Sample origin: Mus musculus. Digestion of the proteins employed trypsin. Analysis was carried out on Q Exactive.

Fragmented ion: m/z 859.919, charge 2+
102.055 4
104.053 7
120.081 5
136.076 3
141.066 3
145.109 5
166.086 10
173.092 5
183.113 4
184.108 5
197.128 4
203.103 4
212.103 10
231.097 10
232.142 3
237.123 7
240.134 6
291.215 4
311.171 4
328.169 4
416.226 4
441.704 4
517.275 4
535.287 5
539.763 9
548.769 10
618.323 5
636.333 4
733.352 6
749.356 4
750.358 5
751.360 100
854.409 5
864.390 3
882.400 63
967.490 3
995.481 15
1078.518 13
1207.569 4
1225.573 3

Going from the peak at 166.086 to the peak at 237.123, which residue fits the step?
Spacing 71.037 -> alanine (A), residue mass 71.037.

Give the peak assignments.
166.086: y1, 237.123: y2, 232.142: b1, 535.287: b4, 636.333: b5, 751.360: b6, 882.400: b7, 995.481: b8, 1225.573: b10, 416.226: b3-H2O, 517.275: b4-H2O, 618.323: b5-H2O, 733.352: b6-H2O, 864.390: b7-H2O, 1078.518: b9-H2O, 1207.569: b10-H2O, 854.409: a7, 967.490: a8, 173.092: int TA, 203.103: int TT, 231.097: int TE, 102.055: imm. E, 104.053: imm. M, 120.081: imm. F, 145.109: tag ion

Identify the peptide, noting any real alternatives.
{"(+144.10)-STTTTDMITEVGTAF": "99%"}

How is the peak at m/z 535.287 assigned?
Peak at m/z 535.287, assigned b4: the first 4 residues (STTT), charge 1+.

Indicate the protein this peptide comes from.
ATP-dependent (S)-NAD(P)H-hydrate dehydratase (Naxd, Q9CZ42), residues 323 to 337.

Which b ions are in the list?
b1, b4, b5, b6, b7, b8 and b10.

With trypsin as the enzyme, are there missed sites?
None were missed.